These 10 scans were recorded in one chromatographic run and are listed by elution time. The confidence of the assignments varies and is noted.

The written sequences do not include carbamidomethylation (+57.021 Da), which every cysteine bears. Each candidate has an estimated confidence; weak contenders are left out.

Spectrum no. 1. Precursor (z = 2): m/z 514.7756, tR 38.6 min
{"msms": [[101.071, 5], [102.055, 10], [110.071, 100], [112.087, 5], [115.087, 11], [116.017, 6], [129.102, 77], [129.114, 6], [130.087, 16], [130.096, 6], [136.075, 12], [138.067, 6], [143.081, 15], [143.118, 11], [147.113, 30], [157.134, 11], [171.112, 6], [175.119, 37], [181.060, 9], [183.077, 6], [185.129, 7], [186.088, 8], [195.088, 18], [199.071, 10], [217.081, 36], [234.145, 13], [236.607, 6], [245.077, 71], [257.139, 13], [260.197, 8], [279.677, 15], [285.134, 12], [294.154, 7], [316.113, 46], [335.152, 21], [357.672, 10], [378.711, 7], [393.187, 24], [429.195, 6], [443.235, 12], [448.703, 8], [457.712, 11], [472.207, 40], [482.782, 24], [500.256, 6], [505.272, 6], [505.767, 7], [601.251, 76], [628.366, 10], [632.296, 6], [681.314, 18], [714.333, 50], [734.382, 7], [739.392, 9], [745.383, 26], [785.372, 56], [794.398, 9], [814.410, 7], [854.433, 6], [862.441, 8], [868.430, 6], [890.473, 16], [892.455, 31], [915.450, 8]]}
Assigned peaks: y1 at 147.113; y2 at 234.145; y7 at 734.382; y9 at 890.473; b2 at 195.088; b3 at 294.154; b7 at 681.314; b8 at 794.398; y1-H2O at 129.102; y1-NH3 at 130.087; prec-H2O 2+ at 505.272; Imm-H at 110.071
Shortlist:
* HGVVCGALSK as its M+1 isotope (0.85)
* anything else (0.15)

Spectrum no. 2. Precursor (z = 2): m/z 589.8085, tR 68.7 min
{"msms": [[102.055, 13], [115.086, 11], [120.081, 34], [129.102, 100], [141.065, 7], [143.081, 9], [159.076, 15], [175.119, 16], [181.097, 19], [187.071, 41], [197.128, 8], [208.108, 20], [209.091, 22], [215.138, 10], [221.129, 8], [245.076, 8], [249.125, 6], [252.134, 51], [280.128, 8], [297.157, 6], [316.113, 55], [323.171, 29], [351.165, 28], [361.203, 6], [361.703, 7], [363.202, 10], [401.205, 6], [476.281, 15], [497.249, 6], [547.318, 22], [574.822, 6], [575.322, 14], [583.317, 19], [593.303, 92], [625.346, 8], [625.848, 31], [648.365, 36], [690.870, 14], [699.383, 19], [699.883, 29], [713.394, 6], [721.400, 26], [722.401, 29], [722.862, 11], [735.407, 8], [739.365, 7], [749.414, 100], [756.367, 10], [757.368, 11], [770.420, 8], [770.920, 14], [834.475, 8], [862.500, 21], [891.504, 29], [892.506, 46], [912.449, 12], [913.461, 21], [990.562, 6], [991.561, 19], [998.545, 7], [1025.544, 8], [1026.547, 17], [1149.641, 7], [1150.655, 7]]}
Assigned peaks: y1 at 175.119; y3 at 363.202; y4 at 476.281; y5 at 547.318; y6 at 648.365; y7 at 749.414; y8 at 862.500; b2 at 187.071; b3 at 316.113; a2 at 159.076; Imm-E at 102.055
Shortlist:
* ADEITTALTSR as its M+1 isotope (0.99)

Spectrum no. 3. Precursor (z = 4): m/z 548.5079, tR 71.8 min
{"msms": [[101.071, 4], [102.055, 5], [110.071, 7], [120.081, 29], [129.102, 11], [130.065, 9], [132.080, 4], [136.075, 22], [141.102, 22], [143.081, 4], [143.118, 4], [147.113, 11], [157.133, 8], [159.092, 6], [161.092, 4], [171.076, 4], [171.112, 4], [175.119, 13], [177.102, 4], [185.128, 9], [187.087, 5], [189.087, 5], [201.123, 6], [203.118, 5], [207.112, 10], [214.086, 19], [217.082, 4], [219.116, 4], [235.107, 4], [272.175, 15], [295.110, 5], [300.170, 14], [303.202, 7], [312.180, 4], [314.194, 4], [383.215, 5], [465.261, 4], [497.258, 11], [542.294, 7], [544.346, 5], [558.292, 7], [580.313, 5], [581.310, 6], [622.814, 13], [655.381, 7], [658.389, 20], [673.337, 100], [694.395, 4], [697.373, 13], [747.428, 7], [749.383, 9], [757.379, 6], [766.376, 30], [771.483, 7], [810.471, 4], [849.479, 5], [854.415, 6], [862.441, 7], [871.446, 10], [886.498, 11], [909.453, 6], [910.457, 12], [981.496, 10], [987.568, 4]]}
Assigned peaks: y1 at 175.119; y2 at 312.180; y3 at 383.215; y4 at 497.258; y6 at 697.373; y15 2+ at 854.415; b2 at 295.110; Imm-E at 102.055; Imm-H at 110.071; Imm-F at 120.081
Shortlist:
* FM[Oxidation]STADETMHNVISLNAHR as its M+1 isotope (0.85)
* anything else (0.15)

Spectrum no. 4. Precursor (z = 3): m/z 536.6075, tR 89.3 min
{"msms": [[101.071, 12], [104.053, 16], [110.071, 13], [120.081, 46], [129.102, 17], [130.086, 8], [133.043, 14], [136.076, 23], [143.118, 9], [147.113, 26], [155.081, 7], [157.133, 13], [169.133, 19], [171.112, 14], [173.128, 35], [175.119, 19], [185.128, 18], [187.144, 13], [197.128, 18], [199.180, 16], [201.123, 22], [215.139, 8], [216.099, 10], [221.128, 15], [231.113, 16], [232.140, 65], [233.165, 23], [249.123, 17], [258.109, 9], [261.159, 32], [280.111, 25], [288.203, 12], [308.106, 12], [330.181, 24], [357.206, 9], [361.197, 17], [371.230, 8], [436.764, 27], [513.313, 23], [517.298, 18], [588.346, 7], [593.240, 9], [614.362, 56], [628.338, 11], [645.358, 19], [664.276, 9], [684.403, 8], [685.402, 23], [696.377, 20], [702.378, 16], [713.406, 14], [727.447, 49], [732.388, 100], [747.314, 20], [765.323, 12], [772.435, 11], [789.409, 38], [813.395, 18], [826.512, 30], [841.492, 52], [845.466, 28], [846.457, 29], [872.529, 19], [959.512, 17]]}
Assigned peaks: y1 at 175.119; y5 at 588.346; y6 at 685.402; y7 at 772.435; b2 at 185.128; a2 at 157.133; Imm-Q at 101.071; Imm-M at 104.053; Imm-C(cam) at 133.043; Imm-Y at 136.076
Shortlist:
* LAMPVYCSPTALQR as its M+1 isotope (0.75)
* anything else (0.25)

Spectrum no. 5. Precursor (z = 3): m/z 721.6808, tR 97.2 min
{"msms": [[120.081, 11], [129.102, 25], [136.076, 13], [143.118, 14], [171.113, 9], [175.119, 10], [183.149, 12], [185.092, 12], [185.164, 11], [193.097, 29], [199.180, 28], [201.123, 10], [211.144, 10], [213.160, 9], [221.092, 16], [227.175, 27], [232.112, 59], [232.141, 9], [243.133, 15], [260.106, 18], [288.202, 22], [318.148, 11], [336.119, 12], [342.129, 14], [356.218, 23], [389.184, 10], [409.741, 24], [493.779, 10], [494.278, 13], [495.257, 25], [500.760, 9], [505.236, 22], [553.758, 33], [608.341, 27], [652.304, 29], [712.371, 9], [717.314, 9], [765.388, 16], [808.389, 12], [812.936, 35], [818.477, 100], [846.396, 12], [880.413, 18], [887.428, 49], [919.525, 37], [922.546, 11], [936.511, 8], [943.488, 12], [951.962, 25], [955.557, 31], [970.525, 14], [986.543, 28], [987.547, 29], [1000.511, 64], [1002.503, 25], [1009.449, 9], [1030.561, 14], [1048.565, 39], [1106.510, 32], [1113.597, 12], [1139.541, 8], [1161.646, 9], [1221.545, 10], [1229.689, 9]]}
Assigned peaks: y1 at 175.119; y2 at 288.202; y10 at 1139.541; y14 2+ at 808.389; y17 2+ at 951.962; b2 at 260.106; a2 at 232.112; Imm-Y at 136.076
Shortlist:
* CVTSVYALEHANDALDDLR as its M+1 isotope (0.70)
* anything else (0.30)

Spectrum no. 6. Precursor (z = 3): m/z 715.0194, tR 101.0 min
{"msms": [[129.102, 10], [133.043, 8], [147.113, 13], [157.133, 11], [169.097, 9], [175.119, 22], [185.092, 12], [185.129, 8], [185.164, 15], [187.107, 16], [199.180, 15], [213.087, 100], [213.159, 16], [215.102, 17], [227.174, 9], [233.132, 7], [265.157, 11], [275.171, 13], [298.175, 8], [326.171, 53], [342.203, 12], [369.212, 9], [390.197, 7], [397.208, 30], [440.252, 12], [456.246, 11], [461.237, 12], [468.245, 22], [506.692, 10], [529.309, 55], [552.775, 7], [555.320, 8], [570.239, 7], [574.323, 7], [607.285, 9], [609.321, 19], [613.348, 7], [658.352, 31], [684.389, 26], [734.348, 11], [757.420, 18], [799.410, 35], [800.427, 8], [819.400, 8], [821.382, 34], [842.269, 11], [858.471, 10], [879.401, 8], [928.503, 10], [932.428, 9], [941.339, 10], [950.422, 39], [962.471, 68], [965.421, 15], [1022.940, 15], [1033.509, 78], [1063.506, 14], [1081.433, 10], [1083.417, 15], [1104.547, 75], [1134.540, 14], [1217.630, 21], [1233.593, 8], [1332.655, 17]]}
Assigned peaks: y1 at 175.119; y5 at 529.309; y5 2+ at 265.157; y6 at 658.352; y7 at 757.420; y8 at 858.471; b2 at 213.159; b3 at 342.203; b5 at 555.320; b8-NH3 at 879.401; a2 at 185.164; Imm-C(cam) at 133.043
Shortlist:
* VLEVNPEDLDCTVEPGVTR as its M+1 isotope (0.45)
* VIEVNPEDLDCTVEPGVTR as its M+1 isotope (0.45)

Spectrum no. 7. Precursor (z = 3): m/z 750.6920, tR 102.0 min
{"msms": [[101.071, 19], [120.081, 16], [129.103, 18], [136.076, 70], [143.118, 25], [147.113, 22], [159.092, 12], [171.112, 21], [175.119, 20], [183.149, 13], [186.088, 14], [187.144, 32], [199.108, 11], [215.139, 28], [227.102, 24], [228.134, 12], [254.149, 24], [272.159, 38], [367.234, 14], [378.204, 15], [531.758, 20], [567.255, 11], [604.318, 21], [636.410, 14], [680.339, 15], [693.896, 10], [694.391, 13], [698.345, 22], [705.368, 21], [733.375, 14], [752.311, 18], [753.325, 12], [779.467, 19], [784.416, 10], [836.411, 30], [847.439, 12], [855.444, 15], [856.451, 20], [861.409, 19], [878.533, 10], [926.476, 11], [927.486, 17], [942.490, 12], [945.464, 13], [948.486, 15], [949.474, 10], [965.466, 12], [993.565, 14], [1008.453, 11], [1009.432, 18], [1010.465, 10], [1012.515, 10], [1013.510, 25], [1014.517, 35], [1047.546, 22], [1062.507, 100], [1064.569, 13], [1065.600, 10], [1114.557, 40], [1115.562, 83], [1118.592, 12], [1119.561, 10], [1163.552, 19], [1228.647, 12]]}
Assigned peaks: y1 at 147.113; y7 at 779.467; y8 at 878.533; y9 at 993.565; b2 at 186.088; b8 at 752.311; y1-H2O at 129.103; y3-NH3 at 378.204; Imm-F at 120.081
Shortlist:
* ANSGHPGMPMGM[Oxidation]ADVATVLFTK as its M+2 isotope (0.55)
* ANSGHPGMPM[Oxidation]GMADVATVLFTK as its M+2 isotope (0.35)
* anything else (0.10)

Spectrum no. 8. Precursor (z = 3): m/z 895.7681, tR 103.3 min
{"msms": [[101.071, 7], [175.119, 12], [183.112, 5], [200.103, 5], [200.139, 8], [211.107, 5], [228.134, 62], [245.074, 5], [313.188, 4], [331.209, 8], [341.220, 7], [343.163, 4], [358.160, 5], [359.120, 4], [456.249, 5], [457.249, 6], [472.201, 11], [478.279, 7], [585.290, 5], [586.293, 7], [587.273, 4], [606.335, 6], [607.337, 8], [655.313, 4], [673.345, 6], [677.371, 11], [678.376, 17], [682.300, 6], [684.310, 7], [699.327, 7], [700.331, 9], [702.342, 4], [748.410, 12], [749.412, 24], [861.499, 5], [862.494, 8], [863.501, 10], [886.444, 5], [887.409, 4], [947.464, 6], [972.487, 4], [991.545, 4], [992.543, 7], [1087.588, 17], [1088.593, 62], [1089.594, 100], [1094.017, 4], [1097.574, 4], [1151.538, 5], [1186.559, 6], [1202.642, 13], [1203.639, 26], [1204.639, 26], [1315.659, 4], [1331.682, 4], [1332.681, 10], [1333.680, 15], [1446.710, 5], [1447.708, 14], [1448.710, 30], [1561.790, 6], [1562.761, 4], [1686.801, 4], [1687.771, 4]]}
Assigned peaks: none
Shortlist: unknown

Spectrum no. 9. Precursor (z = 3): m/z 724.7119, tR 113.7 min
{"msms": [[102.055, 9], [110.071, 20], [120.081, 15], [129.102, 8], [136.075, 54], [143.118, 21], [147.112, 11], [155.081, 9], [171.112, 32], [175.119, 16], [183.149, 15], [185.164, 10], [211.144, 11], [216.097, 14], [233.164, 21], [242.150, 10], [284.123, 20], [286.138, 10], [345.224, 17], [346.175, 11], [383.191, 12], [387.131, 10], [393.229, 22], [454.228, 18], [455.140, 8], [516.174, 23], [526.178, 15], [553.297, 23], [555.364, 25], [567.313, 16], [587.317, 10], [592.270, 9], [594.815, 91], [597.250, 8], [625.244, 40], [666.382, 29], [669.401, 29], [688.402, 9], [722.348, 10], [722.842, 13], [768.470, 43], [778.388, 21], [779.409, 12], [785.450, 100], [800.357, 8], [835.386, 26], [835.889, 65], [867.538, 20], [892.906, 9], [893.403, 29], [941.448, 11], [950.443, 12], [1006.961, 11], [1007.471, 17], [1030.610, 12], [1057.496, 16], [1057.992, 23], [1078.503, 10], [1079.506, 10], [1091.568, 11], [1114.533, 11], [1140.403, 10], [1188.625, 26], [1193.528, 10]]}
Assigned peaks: y1 at 147.112; y7 at 688.402; y8 at 785.450; y8 2+ at 393.229; b2 at 171.112; b3 at 242.150; b6 at 587.317; y1-H2O at 129.102; a2 at 143.118; Imm-F at 120.081
Shortlist:
* GIAPFTPLSCDNLPSNGAVLK as its M+1 isotope (0.90)

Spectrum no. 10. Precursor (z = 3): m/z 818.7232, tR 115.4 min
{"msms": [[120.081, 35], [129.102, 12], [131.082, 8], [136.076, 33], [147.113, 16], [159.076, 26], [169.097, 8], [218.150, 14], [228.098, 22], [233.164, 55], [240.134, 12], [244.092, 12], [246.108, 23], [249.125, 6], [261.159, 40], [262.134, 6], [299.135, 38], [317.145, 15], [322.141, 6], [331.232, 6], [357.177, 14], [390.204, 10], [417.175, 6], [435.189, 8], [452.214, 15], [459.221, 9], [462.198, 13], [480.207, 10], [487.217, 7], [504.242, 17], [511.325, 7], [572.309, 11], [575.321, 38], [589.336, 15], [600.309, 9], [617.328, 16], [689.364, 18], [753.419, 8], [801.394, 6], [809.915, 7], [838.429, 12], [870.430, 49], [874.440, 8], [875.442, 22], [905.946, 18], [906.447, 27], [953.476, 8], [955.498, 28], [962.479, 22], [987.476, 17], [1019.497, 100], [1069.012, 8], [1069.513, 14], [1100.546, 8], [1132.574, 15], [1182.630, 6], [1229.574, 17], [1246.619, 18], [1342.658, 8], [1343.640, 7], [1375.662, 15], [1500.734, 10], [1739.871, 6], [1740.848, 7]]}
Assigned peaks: y1 at 147.113; y6 at 753.419; y10 at 1229.574; y11 at 1342.658; y13 at 1500.734; y16 at 1739.871; y16 2+ at 870.430; y17 2+ at 905.946; y18 2+ at 987.476; y19 2+ at 1069.012; b2 at 159.076; b3 at 246.108; b4 at 317.145; b5 at 480.207; y1-H2O at 129.102; y16-CH4SO 2+ at 838.429; b3-H2O at 228.098; b4-H2O at 299.135; b5-H2O at 462.198; a2 at 131.082; a5 at 452.214; internal APA at 240.134; internal SAY at 322.141; Imm-Y at 136.076; y17 2+ 13C at 906.447; y19 2+ 13C at 1069.513
Shortlist:
* TGSAYYAPAASAIEM[Oxidation]AESYLKDK as its M+1 isotope (0.99)

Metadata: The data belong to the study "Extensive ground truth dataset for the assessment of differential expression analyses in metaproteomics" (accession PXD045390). The peptides result from digestion with trypsin. These are HCD spectra acquired on Orbitrap Exploris 480.